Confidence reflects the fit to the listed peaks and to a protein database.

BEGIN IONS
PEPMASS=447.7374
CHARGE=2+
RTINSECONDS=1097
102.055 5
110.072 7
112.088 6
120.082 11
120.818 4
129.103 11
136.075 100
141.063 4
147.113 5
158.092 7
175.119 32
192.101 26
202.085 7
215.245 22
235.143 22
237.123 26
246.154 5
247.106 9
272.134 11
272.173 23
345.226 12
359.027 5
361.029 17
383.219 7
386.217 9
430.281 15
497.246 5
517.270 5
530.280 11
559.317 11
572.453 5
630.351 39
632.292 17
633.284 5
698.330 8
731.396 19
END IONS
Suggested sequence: YTAELAAR
Estimated probability: 0.99
Modifications: none
Molecular formula: C39H63N11O13
Calculated monoisotopic mass: 893.4607 Da
Precursor error: -0.5 ppm
Intensity explained: 51%
Bonds covered: 6 of 7
Organism: Mycobacterium tuberculosis
Precursor neutral mass: 893.460 Da
What each peak is: y1 175.119, y2 246.154, y4 430.281, y5 559.317, y6 630.351, y7 731.396, y1-NH3 158.092, b2-H2O 247.106, a2 237.123, imm. E 102.055, imm. R-NH3 112.088, imm. Y 136.075

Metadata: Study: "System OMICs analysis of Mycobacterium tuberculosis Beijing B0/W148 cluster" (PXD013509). Organism: Mycobacterium tuberculosis. Sample conditions: material: cells; medium: Middlebrook 7H9 with OADC; extract: whole-cell lysate, in-gel trypsin digest. The protease used was trypsin. What were the spectra measured on? Q Exactive.